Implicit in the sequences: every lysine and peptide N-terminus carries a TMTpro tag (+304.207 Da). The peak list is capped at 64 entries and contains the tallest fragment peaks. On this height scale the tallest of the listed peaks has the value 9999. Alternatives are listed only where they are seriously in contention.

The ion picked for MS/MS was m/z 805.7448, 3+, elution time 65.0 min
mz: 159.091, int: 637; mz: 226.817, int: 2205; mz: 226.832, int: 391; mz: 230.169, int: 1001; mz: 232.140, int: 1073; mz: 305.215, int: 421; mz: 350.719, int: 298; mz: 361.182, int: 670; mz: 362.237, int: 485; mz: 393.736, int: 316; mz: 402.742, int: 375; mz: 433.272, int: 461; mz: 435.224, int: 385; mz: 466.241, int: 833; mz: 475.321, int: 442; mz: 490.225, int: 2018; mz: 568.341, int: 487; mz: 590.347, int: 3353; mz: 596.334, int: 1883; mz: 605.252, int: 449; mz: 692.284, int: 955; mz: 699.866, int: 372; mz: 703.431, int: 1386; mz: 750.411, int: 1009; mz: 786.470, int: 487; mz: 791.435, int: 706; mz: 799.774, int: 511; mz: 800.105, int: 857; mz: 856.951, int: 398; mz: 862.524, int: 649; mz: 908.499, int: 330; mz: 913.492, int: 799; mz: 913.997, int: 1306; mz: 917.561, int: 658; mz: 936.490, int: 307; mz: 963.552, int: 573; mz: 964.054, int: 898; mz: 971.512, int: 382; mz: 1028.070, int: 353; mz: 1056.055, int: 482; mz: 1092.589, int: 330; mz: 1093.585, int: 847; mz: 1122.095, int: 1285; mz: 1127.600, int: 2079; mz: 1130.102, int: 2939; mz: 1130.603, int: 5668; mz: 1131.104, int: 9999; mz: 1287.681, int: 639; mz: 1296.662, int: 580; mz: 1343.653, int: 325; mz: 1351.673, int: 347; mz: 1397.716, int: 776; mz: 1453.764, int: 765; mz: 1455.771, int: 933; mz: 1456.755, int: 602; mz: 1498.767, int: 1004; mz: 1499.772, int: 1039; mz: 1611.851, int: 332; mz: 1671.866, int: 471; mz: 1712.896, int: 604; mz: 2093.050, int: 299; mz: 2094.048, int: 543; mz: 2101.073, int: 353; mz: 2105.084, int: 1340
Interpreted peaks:
mz,ion
159.09,immonium W
305.22,whole tag
362.24,b1
433.27,b2
568.34,a3
596.33,b3
750.41,b5
908.50,a6
936.49,b6
1287.68,y12-CH4SO
1351.67,y12
Best match: GAYPGWQPDANSPVM[+15.9949]HLVR
Match probability: 0.90
Mods: oxidation on M15
Precursor error: -0.0 ppm
Intensity explained: 11%
Precursor neutral mass: 2414.213 Da
Probable second peptide in the scan: GLDITITTTAKSDEEGR [z=3] - y2 232.14, y3 361.18, b2 475.32, y4 490.23, b3 590.35, y5 605.25, y6 692.28, b4 703.43, b6 917.56, y9 1296.66, y10 1397.72, y11 1498.77, y12 1611.85, y13 1712.90

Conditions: The proteins underwent trypsin digestion. Tandem mass spectra were obtained on Orbitrap Fusion Lumos.